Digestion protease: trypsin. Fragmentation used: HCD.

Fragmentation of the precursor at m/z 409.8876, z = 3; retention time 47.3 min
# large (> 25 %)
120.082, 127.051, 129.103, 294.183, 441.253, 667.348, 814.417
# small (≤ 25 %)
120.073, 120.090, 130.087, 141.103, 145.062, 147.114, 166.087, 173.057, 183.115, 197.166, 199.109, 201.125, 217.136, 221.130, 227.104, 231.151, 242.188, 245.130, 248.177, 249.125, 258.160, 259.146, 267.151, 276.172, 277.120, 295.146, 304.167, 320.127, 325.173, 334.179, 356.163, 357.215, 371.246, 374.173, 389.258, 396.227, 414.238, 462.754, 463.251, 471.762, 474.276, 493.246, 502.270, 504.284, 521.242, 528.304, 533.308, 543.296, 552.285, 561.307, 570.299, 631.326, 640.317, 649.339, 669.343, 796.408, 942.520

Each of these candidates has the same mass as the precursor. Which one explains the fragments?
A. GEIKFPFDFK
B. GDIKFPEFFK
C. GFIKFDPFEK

B, i.e. GDIKFPEFFK.

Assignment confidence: 99%
Ions assigned:
120.08  immonium F
129.10  y1-H2O
130.09  y1-NH3
145.06  a2
147.11  y1
173.06  b2
199.11  b4-NH3^2
217.14  int. FP-CO
221.13  y3^2
227.10  int. PE
242.19  int. IK
245.13  int. FP
249.13  int. EF-CO
267.15  int. FF-CO
276.17  y2-H2O
277.12  int. EF
294.18  y2
295.15  int. FF
325.17  y5-H2O^2
334.18  y5^2
356.16  int. FPE-H2O
357.22  int. DIK
374.17  int. FPE
389.26  int. IKF
396.23  b4-H2O
414.24  b4
441.25  y3
462.75  y7-H2O^2
463.25  y7-NH3^2
471.76  y7^2
502.27  int. KFPE
504.28  int. DIKF
521.24  int. FPEF
528.30  y8^2
533.31  a5
543.30  b5-H2O
552.29  y4-H2O
561.31  b5
570.30  y4
649.34  y5-H2O
667.35  y5
796.41  y6-H2O
814.42  y6
942.52  y7